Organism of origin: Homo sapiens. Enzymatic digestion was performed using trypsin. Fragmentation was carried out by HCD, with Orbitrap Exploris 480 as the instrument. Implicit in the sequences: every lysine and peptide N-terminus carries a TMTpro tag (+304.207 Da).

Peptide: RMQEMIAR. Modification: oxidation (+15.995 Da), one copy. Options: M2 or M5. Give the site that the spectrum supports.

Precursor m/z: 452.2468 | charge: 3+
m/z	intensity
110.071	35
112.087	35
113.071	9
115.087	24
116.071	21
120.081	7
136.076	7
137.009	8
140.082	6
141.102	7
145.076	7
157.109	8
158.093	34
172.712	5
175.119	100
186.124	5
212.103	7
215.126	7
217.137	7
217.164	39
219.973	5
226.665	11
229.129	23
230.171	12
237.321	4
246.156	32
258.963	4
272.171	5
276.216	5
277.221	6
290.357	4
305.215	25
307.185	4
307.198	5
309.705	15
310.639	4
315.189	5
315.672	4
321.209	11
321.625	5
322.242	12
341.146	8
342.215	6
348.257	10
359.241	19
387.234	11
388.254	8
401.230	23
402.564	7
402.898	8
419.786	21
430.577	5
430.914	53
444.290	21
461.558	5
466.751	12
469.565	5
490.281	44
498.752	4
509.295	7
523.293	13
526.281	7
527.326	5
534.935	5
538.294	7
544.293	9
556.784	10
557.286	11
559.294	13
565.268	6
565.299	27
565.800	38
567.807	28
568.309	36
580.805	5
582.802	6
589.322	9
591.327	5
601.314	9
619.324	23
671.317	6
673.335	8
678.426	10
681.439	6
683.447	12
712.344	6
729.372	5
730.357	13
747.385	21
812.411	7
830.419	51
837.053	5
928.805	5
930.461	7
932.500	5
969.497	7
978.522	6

Ion evidence (y4 at 490.281, y5 at 619.324 and y6 at 747.385) fits M2, not M5. Assigned site M2: RM[+15.9949]QEMIAR.

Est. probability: 0.99
Matched peaks:
- 175.119: y1
- 430.914: p-CH4SO+++
- 830.419: y7-CH4SO
- 490.281: y4
- 112.087: immonium R-NH3
- 158.093: y1-NH3
- 246.156: y2
- 305.215: cleaved tag
- 229.129: y2-NH3
- 619.324: y5
- 747.385: y6
- 359.241: y3
- 730.357: y6-NH3
- 601.314: y5-H2O
- 157.109: y1-H2O
- 342.215: y3-NH3
- 729.372: y6-H2O
- 932.500: b5-CH4SO
- 591.327: b2-NH3
- 498.752: b5++